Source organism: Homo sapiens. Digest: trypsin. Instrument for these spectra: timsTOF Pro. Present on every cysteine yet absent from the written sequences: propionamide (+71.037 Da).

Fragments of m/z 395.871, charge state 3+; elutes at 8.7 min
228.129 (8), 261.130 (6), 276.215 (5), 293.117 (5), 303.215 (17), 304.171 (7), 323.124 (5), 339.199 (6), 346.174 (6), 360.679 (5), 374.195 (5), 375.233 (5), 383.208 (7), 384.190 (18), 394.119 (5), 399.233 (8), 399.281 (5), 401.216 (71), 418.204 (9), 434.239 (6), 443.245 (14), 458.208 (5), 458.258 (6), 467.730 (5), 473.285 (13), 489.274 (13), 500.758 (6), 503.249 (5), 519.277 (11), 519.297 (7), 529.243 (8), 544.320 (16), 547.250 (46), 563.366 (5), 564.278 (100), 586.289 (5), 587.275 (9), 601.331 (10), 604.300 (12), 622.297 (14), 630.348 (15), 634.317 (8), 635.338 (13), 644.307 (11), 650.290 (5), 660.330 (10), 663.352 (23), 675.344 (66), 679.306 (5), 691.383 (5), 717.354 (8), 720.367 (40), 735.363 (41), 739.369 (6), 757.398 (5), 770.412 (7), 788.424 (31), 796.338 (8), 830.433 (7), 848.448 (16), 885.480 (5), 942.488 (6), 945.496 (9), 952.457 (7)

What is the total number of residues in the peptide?
The peptide is 11 residues long.

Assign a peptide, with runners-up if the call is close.
GQDPLADRGEK (99%)

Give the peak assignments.
418.20 is b8-H2O++, 434.24 is y8-H2O++, 443.25 is y8++, 489.27 is y4, 500.76 is y9++, 564.28 is b6-H2O, 586.29 is y5-H2O, 587.28 is y5-NH3, 604.30 is y5, 675.34 is y6, 679.31 is b7-H2O, 770.41 is y7-H2O, 788.42 is y7, 885.48 is y8

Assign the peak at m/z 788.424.
At m/z 788.424 the ion is y7, which denotes the last 7 residues (LADRGEK), charge 1+.

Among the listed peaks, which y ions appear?
y4, y5, y6, y7, y8 and y9.

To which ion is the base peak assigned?
That's b6-H2O at m/z 564.278, in other words the first 6 residues (GQDPLA), charge 1+ after loss of water.